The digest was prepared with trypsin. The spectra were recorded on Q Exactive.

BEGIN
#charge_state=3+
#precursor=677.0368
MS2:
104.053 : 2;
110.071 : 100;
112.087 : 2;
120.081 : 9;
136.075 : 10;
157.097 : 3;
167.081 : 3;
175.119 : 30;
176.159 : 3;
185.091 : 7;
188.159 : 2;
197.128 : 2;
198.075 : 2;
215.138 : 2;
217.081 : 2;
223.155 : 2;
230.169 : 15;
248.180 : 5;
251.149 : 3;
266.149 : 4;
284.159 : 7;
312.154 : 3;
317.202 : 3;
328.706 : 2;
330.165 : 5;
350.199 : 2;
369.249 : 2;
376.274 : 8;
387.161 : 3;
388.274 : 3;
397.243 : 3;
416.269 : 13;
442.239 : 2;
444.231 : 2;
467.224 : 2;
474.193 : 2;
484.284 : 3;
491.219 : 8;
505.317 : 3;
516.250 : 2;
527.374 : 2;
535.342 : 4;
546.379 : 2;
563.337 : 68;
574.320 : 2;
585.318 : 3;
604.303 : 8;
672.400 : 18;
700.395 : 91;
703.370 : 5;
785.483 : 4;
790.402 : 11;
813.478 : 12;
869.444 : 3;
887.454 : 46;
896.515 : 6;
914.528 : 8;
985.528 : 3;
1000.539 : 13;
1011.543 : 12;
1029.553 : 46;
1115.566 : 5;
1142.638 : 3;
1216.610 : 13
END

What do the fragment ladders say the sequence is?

With a charge of 3+, the precursor at m/z 677.0368 amounts to 2028.089 Da as a neutral molecule.

y series, C-terminal end first, starting from the mass of water plus a proton (19.018):
y1 175.119: +156.101 = R
y ion 491.219: +316.100 = a gap that this step does not resolve
y ion 604.303: +113.084 = L/I
y ion 703.370: +99.067 = V
y ion 790.402: +87.032 = S
y ion 887.454: +97.052 = P
y ion 1000.539: +113.085 = L/I
y ion 1115.566: +115.027 = D
y ion 1216.610: +101.044 = T
Remainder from the last y ion to MH+: 812.49 = a gap that this step does not resolve

The b ions, taken from the N-terminus, build up from a proton (1.007):
b1 317.202: +316.195 = S with the terminal +229.16
b2 416.269: +99.067 = V
b3 563.337: +147.068 = F
b4 700.395: +137.058 = H
b5 813.478: +113.083 = L/I
b6 914.528: +101.050 = T
b7 1029.553: +115.025 = D
b8 1142.638: +113.085 = L/I

These steps get as far as [TMT6plex]-SVFHLTDLPSVL{316.100}R, leaving the gaps open. I and L are not distinguished.

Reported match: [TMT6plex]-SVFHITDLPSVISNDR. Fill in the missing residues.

316.100 Da is SND, whose residues add up to 316.102.
The peptide's calculated mass is 2028.084 Da.

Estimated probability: 0.99
Fragment annotation:
ion	m/z
y_1 +R	175.12
y_4 +SND	491.22
y_5 +I	604.30
y_6 +V	703.37
y_7 +S	790.40
y_8 +P	887.45
y_8^2	444.23
y_9 +L	1000.54
y_10 +D	1115.57
y_11 +T	1216.61
b_1 +[TMT6plex]-S	317.20
b_2 +V	416.27
b_3 +F	563.34
b_4 +H	700.40
b_5 +I	813.48
b_6 +T	914.53
b_7 +D	1029.55
b_8 +L	1142.64
y_3-NH3	387.16
y_4-NH3	474.19
y_8-H2O	869.44
b_6-H2O	896.52
b_7-H2O	1011.54
a_2	388.27
a_3	535.34
a_4	672.40
a_5	785.48
internal PS-CO	157.10
internal PS-H2O	167.08
internal PS	185.09
internal IT-H2O	197.13
internal IT	215.14
internal TD	217.08
internal HI-CO	223.16
internal HI	251.15
internal PSV-H2O	266.15
internal PSV	284.16
internal ITD-H2O	312.15
internal ITD	330.17
internal LPSV	397.24
internal HITD	467.22
imm. H	110.07
imm. R-NH3	112.09
imm. F	120.08
whole tag	230.17